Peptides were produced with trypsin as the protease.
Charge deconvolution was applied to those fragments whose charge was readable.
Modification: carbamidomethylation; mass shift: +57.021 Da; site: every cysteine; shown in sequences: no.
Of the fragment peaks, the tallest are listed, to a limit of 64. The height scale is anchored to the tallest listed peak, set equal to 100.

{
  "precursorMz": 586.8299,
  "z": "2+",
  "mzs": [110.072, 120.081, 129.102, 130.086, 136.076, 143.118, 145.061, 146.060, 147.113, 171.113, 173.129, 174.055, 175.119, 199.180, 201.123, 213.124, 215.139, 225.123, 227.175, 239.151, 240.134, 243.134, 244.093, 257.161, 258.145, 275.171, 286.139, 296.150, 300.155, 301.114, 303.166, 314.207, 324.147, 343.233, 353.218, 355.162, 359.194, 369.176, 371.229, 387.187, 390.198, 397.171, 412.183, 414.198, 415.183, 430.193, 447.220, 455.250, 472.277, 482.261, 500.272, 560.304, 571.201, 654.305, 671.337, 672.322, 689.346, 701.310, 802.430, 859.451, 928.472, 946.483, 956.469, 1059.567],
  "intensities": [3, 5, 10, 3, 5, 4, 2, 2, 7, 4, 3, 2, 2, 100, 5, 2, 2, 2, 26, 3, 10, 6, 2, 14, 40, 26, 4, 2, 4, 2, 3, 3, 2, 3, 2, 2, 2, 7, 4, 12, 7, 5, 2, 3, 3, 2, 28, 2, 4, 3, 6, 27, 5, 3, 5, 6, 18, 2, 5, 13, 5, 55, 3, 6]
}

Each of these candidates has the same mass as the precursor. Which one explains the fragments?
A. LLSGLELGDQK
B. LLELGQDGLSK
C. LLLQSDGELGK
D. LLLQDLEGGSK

A; LLSGLELGDQK.

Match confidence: 99%
Identified fragments: 129.102: y1-H2O, 130.086: y1-NH3, 143.118: int(GL-CO), 145.061: int(SG), 147.113: y1, 171.113: int(GL), 173.129: int(LS-CO), 199.180: a2, 201.123: int(LS), 215.139: int(LE-CO), 225.123: int(LE-H2O), 227.175: b2, 243.134: int(LE), 244.093: int(DQ), 257.161: y2-H2O, 258.145: y2-NH3, 275.171: y2, 286.139: int(LGD), 300.155: int(GLE), 301.114: int(GDQ), 314.207: b3, 343.233: a4, 353.218: b4-H2O, 371.229: b4, 387.187: int(SGLE), 390.198: y3, 414.198: int(LGDQ), 415.183: int(ELGD), 430.193: y4-NH3, 447.220: y4, 560.304: y5, 671.337: y6-H2O, 672.322: y6-NH3, 689.346: y6, 802.430: y7, 859.451: y8, 928.472: y9-H2O, 946.483: y9, 1059.567: y10